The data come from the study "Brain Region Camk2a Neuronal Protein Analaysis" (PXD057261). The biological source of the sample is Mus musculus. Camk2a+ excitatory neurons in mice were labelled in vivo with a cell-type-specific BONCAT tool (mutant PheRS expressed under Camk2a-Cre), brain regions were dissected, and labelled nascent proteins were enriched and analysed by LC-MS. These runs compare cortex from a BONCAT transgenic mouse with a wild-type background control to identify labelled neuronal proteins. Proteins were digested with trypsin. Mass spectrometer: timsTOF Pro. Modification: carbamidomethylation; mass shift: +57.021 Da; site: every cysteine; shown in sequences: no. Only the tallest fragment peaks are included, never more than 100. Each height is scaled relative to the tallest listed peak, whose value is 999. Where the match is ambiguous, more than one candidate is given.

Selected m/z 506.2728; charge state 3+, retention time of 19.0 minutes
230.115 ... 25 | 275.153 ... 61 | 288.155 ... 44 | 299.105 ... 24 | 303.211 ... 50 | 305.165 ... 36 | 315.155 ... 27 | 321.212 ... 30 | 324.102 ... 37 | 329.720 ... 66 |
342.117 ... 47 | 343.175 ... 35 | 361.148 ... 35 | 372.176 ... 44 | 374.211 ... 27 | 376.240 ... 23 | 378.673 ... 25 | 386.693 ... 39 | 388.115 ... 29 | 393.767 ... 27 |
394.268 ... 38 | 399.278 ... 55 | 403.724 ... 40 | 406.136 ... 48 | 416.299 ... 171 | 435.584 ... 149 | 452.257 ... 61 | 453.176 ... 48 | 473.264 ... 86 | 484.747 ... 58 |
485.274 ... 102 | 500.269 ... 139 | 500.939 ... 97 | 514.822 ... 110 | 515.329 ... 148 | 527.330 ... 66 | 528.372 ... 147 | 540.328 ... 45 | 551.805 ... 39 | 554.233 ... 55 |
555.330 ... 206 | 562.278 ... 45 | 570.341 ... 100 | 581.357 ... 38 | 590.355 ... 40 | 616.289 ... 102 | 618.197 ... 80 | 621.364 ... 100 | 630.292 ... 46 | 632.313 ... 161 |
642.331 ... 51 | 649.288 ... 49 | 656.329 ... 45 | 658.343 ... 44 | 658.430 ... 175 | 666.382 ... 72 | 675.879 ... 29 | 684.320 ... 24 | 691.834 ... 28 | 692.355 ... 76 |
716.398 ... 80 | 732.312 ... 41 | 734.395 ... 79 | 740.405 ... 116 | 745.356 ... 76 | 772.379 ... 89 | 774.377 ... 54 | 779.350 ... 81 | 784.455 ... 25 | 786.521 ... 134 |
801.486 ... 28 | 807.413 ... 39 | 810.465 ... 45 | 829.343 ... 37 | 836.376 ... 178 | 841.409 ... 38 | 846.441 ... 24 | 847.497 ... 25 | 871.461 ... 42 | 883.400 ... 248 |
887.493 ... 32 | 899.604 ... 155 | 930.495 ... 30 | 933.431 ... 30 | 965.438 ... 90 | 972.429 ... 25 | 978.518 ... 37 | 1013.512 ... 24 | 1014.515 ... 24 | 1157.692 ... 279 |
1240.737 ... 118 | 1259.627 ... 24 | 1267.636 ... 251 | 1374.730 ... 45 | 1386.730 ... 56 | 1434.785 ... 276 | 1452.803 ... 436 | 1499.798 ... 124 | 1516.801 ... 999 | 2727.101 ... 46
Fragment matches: y2+ (303.211), y3+ (416.299), y5+ (658.430), y5++ (329.720), y6+ (786.521), y6++ (393.767), y7+ (899.604), y8++ (514.822), y9+ (1157.692), y10+++ (435.584), b5+ (618.197), y3-NH3+ (399.278), y9-H2O++ (570.341), b3-H2O+ (342.117), precursor-H2O+++ (500.269), precursor+ (1516.801)
Matches:
1. (pyro)-QTM(ox)EELKELLKR (0.99)
PTMs: cyclisation to pyroglutamate on the N-terminus and oxidation on M3; Theoretical neutral mass: 1515.7967 Da; Precursor mass error: -0.1 ppm; Cleavages seen: 8 of 11; Precursor neutral mass: 1515.797 Da; Residues the ladder does not order: Q1-T2, E8-L9, K11-R12
Probable co-eluting peptide: RDAVLQGM(ox)FYFR [z=3] - b3+ (343.175), b5+ (555.330), b7+ (740.405), y6+ (836.376)